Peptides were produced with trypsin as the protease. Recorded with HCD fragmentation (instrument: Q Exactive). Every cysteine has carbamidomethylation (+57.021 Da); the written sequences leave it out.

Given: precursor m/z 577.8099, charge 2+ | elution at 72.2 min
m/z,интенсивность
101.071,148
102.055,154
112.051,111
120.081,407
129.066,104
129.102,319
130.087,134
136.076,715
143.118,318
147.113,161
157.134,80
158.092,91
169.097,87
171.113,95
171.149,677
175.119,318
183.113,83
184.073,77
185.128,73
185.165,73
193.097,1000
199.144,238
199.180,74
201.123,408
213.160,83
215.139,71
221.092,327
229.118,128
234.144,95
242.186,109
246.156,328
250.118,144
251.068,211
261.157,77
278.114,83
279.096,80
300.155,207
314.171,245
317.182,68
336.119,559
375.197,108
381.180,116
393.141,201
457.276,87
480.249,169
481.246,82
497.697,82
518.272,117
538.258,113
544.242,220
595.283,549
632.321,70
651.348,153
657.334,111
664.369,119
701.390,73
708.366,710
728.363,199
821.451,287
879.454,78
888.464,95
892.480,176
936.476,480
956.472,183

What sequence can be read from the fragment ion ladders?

In neutral form, the 2+ precursor at m/z 577.8099 has a mass of 1153.605 Da.

y-ion series, C-terminus onward, starting at 19.018 (water plus a proton):
y1 147.113: +128.095 = K
y2 234.144: +87.031 = S
y3 381.180: +147.036 = M(+15.99)
y4 544.242: +163.062 = Y
y5 657.334: +113.092 = L/I
y6 728.363: +71.029 = A
y8 956.472: +228.109 = a gap consistent with D + L/I, or E + V, or M + P
Beyond the last y ion, up to the whole peptide (MH+): 198.14 = tentatively V + V

b series | from N-terminus | start H+ (1.007):
b2 199.144: +198.137 = tentatively V + V
b3 314.171: +115.027 = D

b 314.171 plus y 728.363 differs from the neutral mass plus two protons by 113.09 = L/I

Result: {198.137}DLALYM[Oxidation]SK, incomplete where a mass is shown. Any L could be I.

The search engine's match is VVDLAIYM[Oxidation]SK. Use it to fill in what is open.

VV accounts for the 198.137 gap (calc. 198.137).
Calculated mass 1153.605 Da; observed 1153.605 Da.

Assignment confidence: confident
Fragment assignments:
* 129.102 = y1-H2O
* 130.087 = y1-NH3
* 136.076 = immonium Y
* 147.113 = y1
* 171.149 = a2
* 199.144 = b2
* 234.144 = y2
* 300.155 = internal DLA
* 314.171 = b3
* 317.182 = y3-CH4SO
* 381.180 = y3
* 544.242 = y4
* 657.334 = y5
* 664.369 = y6-CH4SO
* 728.363 = y6
* 892.480 = y8-CH4SO
* 956.472 = y8